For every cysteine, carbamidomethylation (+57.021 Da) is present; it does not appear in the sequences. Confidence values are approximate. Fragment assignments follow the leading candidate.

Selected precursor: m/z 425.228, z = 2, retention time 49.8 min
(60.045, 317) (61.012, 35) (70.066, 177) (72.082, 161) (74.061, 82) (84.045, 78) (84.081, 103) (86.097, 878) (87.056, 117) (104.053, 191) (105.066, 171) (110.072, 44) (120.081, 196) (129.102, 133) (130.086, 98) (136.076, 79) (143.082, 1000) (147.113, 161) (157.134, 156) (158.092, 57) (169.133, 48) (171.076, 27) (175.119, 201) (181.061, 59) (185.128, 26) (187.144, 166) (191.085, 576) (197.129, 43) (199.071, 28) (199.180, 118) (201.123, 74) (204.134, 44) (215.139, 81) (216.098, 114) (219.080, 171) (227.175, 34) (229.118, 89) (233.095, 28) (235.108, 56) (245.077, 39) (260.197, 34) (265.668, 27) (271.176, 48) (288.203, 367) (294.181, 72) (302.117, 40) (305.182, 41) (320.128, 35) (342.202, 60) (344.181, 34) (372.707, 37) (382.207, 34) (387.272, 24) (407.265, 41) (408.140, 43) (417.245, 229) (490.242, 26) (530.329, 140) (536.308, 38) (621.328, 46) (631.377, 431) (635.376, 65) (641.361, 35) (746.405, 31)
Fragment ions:
175.119 y1 +R
288.203 y2 +I
417.245 y3 +E
530.329 y4 +I
265.668 y4++
631.377 y5 +T
219.080 b2 +SM
320.128 b3 +T
158.092 y1-NH3
271.176 y2-NH3
372.707 y6-H2O++
302.117 b3-H2O
60.045 a1
191.085 a2
187.144 TI-CO internal
197.129 TI-H2O internal
215.139 TI internal
233.095 MT internal
344.181 TIE internal
74.061 immonium T
84.045 immonium E-H2O
86.097 immonium L/I
104.053 immonium M
ID: SMTIEIR
Certainty: 99%
Mods: none
Formula: C35H64N10O12S
Calculated monoisotopic mass: 848.4426 Da
Intensity explained: 52%
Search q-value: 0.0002
Neutral mass: 848.441 Da

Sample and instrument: The biological source of the sample is Dicentrarchus labrax. Experimental condition: material: liver; time: 85 days of feeding. The digest was prepared with trypsin. The instrument in this experiment was Q Exactive.